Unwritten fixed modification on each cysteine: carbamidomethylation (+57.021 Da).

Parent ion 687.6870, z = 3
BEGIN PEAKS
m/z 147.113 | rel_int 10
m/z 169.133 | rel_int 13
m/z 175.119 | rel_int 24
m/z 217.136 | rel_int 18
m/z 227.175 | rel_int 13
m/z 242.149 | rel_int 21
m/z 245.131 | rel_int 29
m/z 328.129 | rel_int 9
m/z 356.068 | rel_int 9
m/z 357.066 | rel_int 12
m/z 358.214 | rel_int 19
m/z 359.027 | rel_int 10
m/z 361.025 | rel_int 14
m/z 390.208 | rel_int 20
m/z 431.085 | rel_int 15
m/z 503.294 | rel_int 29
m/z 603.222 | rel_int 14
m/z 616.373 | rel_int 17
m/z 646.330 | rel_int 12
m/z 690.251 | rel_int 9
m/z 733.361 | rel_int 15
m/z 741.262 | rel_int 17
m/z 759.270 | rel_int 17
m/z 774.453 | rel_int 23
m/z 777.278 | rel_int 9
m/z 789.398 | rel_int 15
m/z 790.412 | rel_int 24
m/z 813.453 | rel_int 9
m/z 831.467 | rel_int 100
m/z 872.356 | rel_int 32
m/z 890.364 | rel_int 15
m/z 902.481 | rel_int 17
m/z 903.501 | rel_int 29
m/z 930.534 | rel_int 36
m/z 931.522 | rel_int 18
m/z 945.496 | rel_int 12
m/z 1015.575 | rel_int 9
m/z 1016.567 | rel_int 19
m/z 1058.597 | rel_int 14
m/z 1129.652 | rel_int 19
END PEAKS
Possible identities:
* (ac)-WDCVSSILQVGGTIIGSAR | fairly confident
Mods: acetylation on the N-terminus; Molecular formula: C89H145N25O29S; Calculated monoisotopic mass: 2060.0361 Da; Share of listed intensity explained: 53%; Bond coverage: 12 of 18; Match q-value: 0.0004; Protein: ATP-dependent 6-phosphofructokinase, platelet type (Pfkp, Q9WUA3); Residues: 78-96; Organism: Mus musculus; Measured neutral mass: 2060.039 Da; Stretches of unproven order: W1-V4, G12-T13, G16-A18
Explained peaks:
BEGIN PEAKS
m/z 147.113 | rel_int 10 | label none
m/z 169.133 | rel_int 13 | label none
m/z 175.119 | rel_int 24 | label y1+
m/z 217.136 | rel_int 18 | label none
m/z 227.175 | rel_int 13 | label int. IL
m/z 242.149 | rel_int 21 | label int. LQ
m/z 245.131 | rel_int 29 | label none
m/z 328.129 | rel_int 9 | label none
m/z 356.068 | rel_int 9 | label none
m/z 357.066 | rel_int 12 | label none
m/z 358.214 | rel_int 19 | label none
m/z 359.027 | rel_int 10 | label none
m/z 361.025 | rel_int 14 | label none
m/z 390.208 | rel_int 20 | label y4+
m/z 431.085 | rel_int 15 | label none
m/z 503.294 | rel_int 29 | label y5+
m/z 603.222 | rel_int 14 | label b4+
m/z 616.373 | rel_int 17 | label y6+
m/z 646.330 | rel_int 12 | label none
m/z 690.251 | rel_int 9 | label b5+
m/z 733.361 | rel_int 15 | label none
m/z 741.262 | rel_int 17 | label none
m/z 759.270 | rel_int 17 | label b6-H2O+
m/z 774.453 | rel_int 23 | label y8+
m/z 777.278 | rel_int 9 | label b6+
m/z 789.398 | rel_int 15 | label none
m/z 790.412 | rel_int 24 | label none
m/z 813.453 | rel_int 9 | label y9-H2O+
m/z 831.467 | rel_int 100 | label y9+
m/z 872.356 | rel_int 32 | label b7-H2O+
m/z 890.364 | rel_int 15 | label b7+
m/z 902.481 | rel_int 17 | label none
m/z 903.501 | rel_int 29 | label none
m/z 930.534 | rel_int 36 | label y10+
m/z 931.522 | rel_int 18 | label none
m/z 945.496 | rel_int 12 | label none
m/z 1015.575 | rel_int 9 | label none
m/z 1016.567 | rel_int 19 | label none
m/z 1058.597 | rel_int 14 | label y11+
m/z 1129.652 | rel_int 19 | label none
END PEAKS

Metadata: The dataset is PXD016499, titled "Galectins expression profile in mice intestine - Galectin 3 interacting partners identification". Sample origin: Mus musculus. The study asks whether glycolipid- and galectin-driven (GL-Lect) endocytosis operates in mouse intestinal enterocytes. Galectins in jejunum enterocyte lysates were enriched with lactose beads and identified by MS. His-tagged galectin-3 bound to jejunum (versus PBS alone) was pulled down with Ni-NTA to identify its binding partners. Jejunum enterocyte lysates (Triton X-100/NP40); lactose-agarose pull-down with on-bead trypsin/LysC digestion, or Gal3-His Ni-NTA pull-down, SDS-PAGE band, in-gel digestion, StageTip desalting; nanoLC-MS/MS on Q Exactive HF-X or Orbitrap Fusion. Experimental condition: strain: C57BL/6; material: jejunum enterocytes. Proteins were subjected to digestion with trypsin. The data were collected using HCD fragmentation.